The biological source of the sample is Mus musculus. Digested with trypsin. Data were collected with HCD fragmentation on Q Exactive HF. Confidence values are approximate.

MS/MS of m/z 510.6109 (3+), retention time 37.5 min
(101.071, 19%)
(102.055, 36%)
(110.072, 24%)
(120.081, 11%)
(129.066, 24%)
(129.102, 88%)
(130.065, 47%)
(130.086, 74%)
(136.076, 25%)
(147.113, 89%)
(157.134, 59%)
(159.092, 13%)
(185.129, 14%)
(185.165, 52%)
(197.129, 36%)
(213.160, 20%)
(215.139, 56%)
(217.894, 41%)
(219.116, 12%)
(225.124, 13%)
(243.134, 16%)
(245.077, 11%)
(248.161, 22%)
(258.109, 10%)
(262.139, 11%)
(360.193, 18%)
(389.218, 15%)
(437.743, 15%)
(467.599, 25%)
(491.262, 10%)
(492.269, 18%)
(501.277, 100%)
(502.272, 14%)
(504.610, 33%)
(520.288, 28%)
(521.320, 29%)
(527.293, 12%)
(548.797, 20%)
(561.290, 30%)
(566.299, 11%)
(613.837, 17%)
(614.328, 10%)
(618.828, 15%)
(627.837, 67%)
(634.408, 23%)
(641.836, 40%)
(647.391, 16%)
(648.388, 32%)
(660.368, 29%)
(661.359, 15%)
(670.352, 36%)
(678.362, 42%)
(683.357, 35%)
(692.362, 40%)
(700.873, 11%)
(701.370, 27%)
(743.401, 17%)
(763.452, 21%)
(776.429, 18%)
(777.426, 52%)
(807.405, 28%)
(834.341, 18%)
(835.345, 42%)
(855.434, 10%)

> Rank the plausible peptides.
#1 ELRGALQRDGWTK | 0.99

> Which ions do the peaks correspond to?
147.113 is y1+ | 129.102 is y1-H2O+ | 130.086 is y1-NH3+ | 215.139 is a2+ | 692.362 is b12++ | 641.836 is b11++ | 102.055 is a1+ | 683.357 is b12-H2O++ | 504.610 is precursor-H2O+++ | 520.288 is b9++ | 467.599 is y12+++ | 248.161 is y2+ | 548.797 is b10++ | 101.071 is immonium Q | 243.134 is b2+ | 502.272 is y8++ | 225.124 is b2-H2O+ | 159.092 is immonium W | 527.293 is b5+ | 566.299 is y10++ | 491.262 is y4+